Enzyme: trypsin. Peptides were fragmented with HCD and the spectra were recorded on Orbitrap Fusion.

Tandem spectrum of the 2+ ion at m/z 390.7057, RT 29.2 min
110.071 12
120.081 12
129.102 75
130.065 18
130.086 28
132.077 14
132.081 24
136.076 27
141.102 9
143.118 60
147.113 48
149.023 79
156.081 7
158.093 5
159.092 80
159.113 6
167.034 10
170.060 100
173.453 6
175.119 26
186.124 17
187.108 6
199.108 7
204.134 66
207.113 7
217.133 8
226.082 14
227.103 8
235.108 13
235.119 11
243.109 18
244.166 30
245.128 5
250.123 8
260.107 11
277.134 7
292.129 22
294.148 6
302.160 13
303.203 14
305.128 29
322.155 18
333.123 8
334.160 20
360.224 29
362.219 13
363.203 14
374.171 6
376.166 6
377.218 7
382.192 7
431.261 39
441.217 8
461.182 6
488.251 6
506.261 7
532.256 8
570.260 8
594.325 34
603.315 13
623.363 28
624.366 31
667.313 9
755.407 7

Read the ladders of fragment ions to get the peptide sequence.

For precursor m/z 390.7057 and charge 2+: neutral mass 779.397 Da.

y series, reading in from the C-terminus, initial value water plus a proton (19.018):
y1 147.113: +128.095 = K
y2 204.134: +57.021 = G
y3 303.203: +99.069 = V
y4 360.224: +57.021 = G
y5 431.261: +71.037 = A
y6 594.325: +163.064 = Y
Interval from the last y ion to the full peptide (MH+): 186.08 = W

The matched sequence, WYAGVGK, has a theoretical mass of 779.397 Da.

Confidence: 0.99
Fragment matches: 147.113 [y1 +K], 204.134 [y2 +G], 303.203 [y3 +V], 360.224 [y4 +G], 431.261 [y5 +A], 594.325 [y6 +Y], 129.102 [y1-H2O], 130.086 [y1-NH3], 186.124 [y2-H2O], 187.108 [y2-NH3], 322.155 [a2], 382.192 [precursor-NH3++], 292.129 [YAG internal], 136.076 [imm Y], 159.092 [imm W]